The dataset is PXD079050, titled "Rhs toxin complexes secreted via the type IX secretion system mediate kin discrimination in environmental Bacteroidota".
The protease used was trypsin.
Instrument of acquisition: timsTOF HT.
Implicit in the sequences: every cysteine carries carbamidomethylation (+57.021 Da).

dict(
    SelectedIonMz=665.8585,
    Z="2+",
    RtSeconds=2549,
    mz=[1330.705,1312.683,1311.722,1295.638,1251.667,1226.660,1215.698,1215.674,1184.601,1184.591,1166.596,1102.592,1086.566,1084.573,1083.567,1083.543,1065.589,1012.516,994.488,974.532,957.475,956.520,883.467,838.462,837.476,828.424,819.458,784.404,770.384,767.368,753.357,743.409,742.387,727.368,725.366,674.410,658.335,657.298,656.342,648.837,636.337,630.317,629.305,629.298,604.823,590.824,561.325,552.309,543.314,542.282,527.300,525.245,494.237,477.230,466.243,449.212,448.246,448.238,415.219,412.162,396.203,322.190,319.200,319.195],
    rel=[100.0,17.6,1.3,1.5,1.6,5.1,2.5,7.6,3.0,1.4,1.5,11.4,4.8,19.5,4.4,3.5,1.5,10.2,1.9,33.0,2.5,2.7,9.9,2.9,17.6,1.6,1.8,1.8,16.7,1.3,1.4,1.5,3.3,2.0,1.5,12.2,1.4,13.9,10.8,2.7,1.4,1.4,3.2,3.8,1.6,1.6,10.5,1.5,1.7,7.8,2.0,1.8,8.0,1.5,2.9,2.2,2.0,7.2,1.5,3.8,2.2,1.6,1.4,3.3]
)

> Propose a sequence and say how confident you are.
DLQHYLLEATK (0.99)

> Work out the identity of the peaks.
319.20 [y3+] | 415.22 [int. LEAT] | 448.24 [y4+] | 466.24 [a4+] | 494.24 [b4+] | 527.30 [int. HYLL] | 542.28 [b9++] | 543.31 [y5-H2O+] | 561.33 [y5+] | 629.31 [a5+] | 657.30 [b5+] | 674.41 [y6+] | 742.39 [a6+] | 753.36 [b6-NH3+] | 770.38 [b6+] | 819.46 [y7-H2O+] | 837.48 [y7+] | 883.47 [b7+] | 956.52 [y8-H2O+] | 974.53 [y8+] | 994.49 [b8-H2O+] | 1012.52 [b8+] | 1083.54 [b9+] | 1084.57 [y9-H2O+] | 1102.59 [y9+] | 1166.60 [b10-H2O+] | 1184.59 [b10+] | 1215.67 [y10+] | 1330.71 [p+]

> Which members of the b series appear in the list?
b4, b5, b6, b7, b8, b9 and b10.

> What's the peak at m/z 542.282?
m/z 542.282 is b9++: the first 9 residues (DLQHYLLEA), charge 2+.

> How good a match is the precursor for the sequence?
Theoretical m/z = 665.8537, thus error = +7.2 ppm.

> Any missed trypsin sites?
None.